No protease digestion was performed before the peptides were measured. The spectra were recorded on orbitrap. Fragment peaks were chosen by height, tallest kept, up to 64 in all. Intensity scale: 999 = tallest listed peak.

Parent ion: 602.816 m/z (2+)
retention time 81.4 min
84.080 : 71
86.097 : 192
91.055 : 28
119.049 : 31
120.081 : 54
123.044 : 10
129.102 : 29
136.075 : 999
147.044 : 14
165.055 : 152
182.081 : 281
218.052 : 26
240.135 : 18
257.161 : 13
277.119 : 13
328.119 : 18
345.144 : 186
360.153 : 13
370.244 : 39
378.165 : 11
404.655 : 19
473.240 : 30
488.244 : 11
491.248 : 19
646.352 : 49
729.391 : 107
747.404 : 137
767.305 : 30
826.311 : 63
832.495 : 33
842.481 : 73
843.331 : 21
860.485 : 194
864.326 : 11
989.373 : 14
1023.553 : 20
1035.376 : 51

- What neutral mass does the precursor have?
  It is 1203.617 Da, since (m/z − 1.00728) × 2 gives that value.

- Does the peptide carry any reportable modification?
  Modifications to report: none.

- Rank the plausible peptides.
  KQIFETIYY 99%

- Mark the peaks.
  y1 at 182.081 | y2 at 345.144 | b2 at 257.161 | b3 at 370.244 | b5 at 646.352 | b6 at 747.404 | b7 at 860.485 | b8 at 1023.553 | b2-17 at 240.135 | b6-18 at 729.391 | b7-18 at 842.481 | a7 at 832.495 | int(FE) at 277.119 | int(FET-18) at 360.153 | int(FET) at 378.165 | int(IFET) at 491.248 | Imm-K-17 at 84.080 | Imm-L/I at 86.097 | Imm-F at 120.081 | Imm-Y at 136.075

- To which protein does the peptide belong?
  Ribonucleoside-diphosphate reductase large subunit (RRM1, P23921), residues 529 to 537.

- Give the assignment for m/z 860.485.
  m/z 860.485 is b7: the first 7 residues (KQIFETI), charge 1+.

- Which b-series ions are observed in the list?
  b2, b3, b5, b6, b7 and b8.

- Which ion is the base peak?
  The signal at m/z 136.075 is annotated Imm-Y: the immonium ion of tyrosine.